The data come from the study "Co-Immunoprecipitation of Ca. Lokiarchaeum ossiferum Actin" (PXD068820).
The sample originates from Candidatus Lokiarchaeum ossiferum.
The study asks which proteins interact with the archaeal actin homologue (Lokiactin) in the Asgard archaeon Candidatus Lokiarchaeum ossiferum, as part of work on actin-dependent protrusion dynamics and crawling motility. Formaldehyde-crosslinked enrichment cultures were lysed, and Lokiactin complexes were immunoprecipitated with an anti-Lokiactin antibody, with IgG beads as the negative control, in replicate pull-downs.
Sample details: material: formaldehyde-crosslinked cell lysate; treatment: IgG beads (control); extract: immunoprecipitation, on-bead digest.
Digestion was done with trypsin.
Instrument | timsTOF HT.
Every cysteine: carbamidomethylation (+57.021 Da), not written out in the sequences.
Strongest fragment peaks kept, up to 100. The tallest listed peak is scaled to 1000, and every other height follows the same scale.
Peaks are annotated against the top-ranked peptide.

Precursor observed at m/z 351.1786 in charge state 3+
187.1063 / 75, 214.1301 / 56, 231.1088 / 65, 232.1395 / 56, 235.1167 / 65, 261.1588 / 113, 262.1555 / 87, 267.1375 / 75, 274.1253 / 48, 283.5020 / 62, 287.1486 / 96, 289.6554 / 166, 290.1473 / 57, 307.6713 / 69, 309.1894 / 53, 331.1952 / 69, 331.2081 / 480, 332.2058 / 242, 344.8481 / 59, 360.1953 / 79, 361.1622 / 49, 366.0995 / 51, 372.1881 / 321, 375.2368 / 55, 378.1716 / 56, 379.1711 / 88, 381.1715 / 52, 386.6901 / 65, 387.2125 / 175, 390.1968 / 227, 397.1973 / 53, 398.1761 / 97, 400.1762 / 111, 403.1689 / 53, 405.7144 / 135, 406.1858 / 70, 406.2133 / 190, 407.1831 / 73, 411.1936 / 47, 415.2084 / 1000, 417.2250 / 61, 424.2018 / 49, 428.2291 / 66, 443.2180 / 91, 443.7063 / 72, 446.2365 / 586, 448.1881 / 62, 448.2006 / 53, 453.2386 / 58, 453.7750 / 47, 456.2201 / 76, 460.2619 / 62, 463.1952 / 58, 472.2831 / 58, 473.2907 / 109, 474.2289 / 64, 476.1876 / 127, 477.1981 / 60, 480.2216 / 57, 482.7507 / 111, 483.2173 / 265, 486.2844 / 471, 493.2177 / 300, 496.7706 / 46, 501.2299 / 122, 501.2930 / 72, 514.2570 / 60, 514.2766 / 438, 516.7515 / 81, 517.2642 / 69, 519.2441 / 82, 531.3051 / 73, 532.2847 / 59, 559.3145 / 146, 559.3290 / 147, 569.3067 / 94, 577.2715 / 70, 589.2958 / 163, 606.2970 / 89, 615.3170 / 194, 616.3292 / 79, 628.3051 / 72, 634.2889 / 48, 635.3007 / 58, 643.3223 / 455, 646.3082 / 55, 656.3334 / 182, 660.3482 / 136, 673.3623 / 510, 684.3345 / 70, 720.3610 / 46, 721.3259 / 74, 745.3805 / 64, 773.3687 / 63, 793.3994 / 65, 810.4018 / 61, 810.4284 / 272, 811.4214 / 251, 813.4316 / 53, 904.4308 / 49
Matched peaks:
232.1395: y2
331.2081: y3
446.2365: y4
559.3145: y5
673.3623: y6
810.4284: y7
405.7144: y7++
482.7507: y9++
379.1711: b4
493.2177: b5
606.2970: b6
721.3259: b7
361.1622: b7++
214.1301: y2-H2O
428.2291: y4-H2O
656.3334: y6-NH3
793.3994: y7-NH3
397.1973: y7-NH3++
476.1876: b5-NH3
406.1858: internal GPHN
480.2216: internal HNLD
577.2715: internal PHNLD
Proposed sequence: SGPHNLDVGR
Probability correct: 99%
Lower-ranked matches: none
Precursor error: -6.3 ppm | Share of listed intensity explained: 29% | From protein: glycine dehydrogenase (aminomethyl-transferring) (NEF87_002433, A0ABY6HRK8) | Position in protein: 454-463 | Organism: Candidatus Lokiarchaeum